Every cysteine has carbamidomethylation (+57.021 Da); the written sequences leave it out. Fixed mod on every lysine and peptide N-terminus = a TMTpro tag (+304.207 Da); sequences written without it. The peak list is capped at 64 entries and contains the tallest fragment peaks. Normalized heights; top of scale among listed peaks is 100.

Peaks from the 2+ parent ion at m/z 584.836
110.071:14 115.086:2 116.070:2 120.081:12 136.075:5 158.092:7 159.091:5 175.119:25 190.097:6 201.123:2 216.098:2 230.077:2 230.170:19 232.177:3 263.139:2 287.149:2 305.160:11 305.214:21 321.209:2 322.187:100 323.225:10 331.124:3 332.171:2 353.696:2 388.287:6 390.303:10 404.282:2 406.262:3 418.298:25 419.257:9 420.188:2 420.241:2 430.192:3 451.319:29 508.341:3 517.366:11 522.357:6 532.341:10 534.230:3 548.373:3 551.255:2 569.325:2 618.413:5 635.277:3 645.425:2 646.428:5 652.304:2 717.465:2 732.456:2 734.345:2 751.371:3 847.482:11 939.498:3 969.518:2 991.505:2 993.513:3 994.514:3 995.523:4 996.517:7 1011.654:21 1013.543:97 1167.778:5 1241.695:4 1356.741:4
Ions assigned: 175.12 is y1 +R, 322.19 is y2 +F, 551.26 is y4 +ND, 652.30 is y5 +T, 751.37 is y6 +V, 418.30 is b1 +I, 517.37 is b2 +V, 618.41 is b3 +T, 732.46 is b4 +N, 847.48 is b5 +D, 158.09 is y1-17, 305.16 is y2-17, 420.19 is y3-17, 534.23 is y4-17, 635.28 is y5-17, 734.35 is y6-17, 390.30 is a1, 201.12 is int(VT), 216.10 is int(TN), 230.08 is int(ND), 331.12 is int(TND), 430.19 is int(VTND), 120.08 is imm F, 305.21 is intact tag
Possible identities:
* IVTNDFR | very high, 99%
Mods: only the fixed ones | Chemical formula: C46[13C]7H86N12[15N]2O15 | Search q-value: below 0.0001 | Source protein: Lysosomal Pro-X carboxypeptidase (Prcp, Q7TMR0) | Measured neutral mass: 1167.657 Da | Order not fixed by the main ion series: none

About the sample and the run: This sample is of Mus musculus origin. Recorded for this sample: material: chondrocytes; extract: total protein (unenriched); fraction: 05. Proteolysis: trypsin. MS instrument: Orbitrap Fusion Lumos.